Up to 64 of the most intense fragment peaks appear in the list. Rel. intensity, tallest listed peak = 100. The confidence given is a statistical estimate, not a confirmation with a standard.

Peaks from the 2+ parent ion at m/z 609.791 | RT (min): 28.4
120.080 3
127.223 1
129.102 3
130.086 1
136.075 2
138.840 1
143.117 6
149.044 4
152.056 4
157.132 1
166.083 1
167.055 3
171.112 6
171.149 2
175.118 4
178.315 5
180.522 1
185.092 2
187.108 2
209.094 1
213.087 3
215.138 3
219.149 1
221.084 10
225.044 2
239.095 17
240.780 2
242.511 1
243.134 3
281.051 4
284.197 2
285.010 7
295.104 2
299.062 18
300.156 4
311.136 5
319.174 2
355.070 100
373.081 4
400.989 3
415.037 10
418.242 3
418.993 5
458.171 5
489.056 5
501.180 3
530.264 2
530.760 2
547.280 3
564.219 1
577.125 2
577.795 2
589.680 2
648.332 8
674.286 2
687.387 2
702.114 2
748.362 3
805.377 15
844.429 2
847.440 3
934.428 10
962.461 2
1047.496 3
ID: [-17.0265]-QAQM[+15.9949]ITEVSGR
Probability correct: 90%
Molecular formula: C49H83N15O19S
Theoretical neutral mass: 1217.5710 Da
Backbone bonds with an ion: 7 of 10
Residues whose order the peaks leave open: Q1-Q3, S9-G10
Peaks accounted for: 175.118 = y1 | 311.136 = b3 | 319.174 = y3 | 418.242 = y4 | 458.171 = b4 | 530.264 = y5-NH3 | 547.280 = y5 | 577.795 = precursor-CH4SO(2+) | 648.332 = y6

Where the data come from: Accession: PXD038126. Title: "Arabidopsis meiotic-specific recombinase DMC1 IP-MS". Species sampled: Arabidopsis thaliana. Conditions of this sample: treatment: anti-FLAG immunoprecipitation. Protease used: trypsin. Instrument and fragmentation method: Orbitrap Fusion Lumos, HCD.